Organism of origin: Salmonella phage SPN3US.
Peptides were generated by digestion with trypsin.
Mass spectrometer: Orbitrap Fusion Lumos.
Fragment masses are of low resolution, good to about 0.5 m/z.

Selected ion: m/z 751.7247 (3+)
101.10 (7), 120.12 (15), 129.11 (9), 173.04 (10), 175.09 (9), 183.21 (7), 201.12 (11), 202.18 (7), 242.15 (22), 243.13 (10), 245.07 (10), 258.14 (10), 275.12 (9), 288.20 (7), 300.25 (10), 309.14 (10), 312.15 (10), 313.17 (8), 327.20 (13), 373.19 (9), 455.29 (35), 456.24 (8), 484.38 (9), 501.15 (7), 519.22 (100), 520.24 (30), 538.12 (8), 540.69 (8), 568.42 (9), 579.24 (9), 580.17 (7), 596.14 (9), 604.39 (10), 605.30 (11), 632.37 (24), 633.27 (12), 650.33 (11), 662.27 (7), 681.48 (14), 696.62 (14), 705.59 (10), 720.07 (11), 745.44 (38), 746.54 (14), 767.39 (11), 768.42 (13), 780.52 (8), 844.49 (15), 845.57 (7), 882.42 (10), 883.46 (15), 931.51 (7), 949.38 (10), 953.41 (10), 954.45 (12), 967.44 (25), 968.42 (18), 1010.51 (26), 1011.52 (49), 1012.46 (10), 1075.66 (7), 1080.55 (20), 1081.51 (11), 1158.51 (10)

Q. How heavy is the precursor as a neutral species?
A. By the relation M = (m/z − 1.00728) × 3, M is 2252.152 Da.

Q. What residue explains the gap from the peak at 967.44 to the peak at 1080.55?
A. The residue matching the gap of 113.11 is leucine or isoleucine (L/I), residue mass 113.08.

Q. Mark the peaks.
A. y4 (519.22) | y6 (745.44) | y4 13C (520.24) | b9 (967.44) | y5 (632.37) | b2 (242.15) | b10 (1080.55) | b9 13C (968.42) | y7 (844.49) | y6 13C (746.54) | b10 13C (1081.51) | b6 (650.33) | b13++ (705.59) | b9-H2O (949.38) | y2-NH3 (258.14) | y6++ (373.19) | y2 (275.12) | b5 (579.24) | b9++ (484.38) | y1-H2O (129.11) | b10++ (540.69) | b12++ (662.27) | y7 13C (845.57) | y8 (931.51)

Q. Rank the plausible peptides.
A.
1. LQEAHATSELQNSVLLPM[+15.9949]QK	near certain